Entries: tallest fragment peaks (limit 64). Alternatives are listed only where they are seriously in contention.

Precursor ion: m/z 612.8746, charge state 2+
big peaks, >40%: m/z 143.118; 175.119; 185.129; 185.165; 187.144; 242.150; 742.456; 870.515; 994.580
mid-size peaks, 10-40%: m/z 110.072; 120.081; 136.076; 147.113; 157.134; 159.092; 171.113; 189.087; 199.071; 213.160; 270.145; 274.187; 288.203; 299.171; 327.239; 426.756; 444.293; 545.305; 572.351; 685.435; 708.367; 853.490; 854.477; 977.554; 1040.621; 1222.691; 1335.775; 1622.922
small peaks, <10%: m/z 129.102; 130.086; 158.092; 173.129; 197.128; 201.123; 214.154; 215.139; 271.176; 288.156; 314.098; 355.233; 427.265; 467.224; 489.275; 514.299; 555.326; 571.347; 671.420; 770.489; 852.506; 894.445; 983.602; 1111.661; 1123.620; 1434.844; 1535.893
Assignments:
mz,ion
143.118,internal GI-CO
157.134,a2
158.092,y1-NH3
171.113,internal GI
175.119,y1
185.129,b2
185.165,internal VI-CO
213.160,internal VI
214.154,a3
242.150,b3
271.176,y2-NH3
288.203,y2
299.171,internal GIQ
327.239,a4
355.233,b4
427.265,y4-NH3
444.293,y4
555.326,y5-NH3
572.351,y5
685.435,y6
742.456,y7
853.490,y8-NH3
870.515,y8
983.602,y9
1040.621,y10
1111.661,y11
Interpretation: LAGIQGLQGVIR (confidence 0.99)
Molecular formula: C54H97N17O15; Share of listed intensity explained: 61%; Bond coverage: 10 of 11; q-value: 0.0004

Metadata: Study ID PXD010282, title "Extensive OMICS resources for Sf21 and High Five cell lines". Organisms in this study: Spodoptera frugiperda and Trichoplusia ni. Recorded for this sample: strain: Sf21; material: cells; extract: tryptic peptides, high pH reversed-phase prefractionated; method: MaxQuant Andromeda peak list, HCD FTMS. The enzyme used for digestion was trypsin. Peaks come from MaxQuant's processed lists, in which most multiply charged fragments are given as 1+.